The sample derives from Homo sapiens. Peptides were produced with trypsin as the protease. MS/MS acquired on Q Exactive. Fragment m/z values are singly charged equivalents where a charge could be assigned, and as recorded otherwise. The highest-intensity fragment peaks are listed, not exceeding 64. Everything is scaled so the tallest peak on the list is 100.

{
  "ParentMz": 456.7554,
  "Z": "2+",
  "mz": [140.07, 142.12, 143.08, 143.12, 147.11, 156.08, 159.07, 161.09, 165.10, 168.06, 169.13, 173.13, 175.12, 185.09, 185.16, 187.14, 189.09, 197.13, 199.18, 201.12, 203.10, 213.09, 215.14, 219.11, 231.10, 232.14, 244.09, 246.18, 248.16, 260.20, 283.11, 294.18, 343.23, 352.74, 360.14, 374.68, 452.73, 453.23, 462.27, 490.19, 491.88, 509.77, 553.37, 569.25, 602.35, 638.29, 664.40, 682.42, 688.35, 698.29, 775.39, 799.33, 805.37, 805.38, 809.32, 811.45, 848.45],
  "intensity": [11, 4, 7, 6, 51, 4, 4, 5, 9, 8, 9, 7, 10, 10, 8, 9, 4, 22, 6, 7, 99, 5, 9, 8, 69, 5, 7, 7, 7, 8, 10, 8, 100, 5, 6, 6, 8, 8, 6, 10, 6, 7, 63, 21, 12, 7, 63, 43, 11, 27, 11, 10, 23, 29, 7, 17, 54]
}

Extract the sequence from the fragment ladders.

With m/z 456.7554 and charge 2+, the precursor has a neutral mass of 911.496 Da.

Reading from the C-terminal end, the y series starts at water plus a proton (19.018):
y1 147.11: +128.09 = K
y2 246.18: +99.07 = V
y3 343.23: +97.05 = P
y5 553.37: +210.14 = possibly L/I + P
y6 682.42: +129.05 = E
y7 811.45: +129.03 = E
Gap from the last y ion to MH+: 101.05 = T

b series, reading in from the N-terminus, initial value a proton (1.007):
b2 231.10: +230.09 = possibly E + T, or M + V
b3 360.14: +129.04 = E

Partial sequence: TEE<210.14>PVK.

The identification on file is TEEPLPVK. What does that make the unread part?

Gap 210.14 -> PL (210.137)
Peptide mass: 911.496 Da (calculated).

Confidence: 99%
Annotated peaks:
147.11 → y1
246.18 → y2
343.23 → y3
553.37 → y5
682.42 → y6
811.45 → y7
231.10 → b2
360.14 → b3
664.40 → y6-H2O
213.09 → b2-H2O
203.10 → a2
169.13 → int. PV-CO
197.13 → int. PV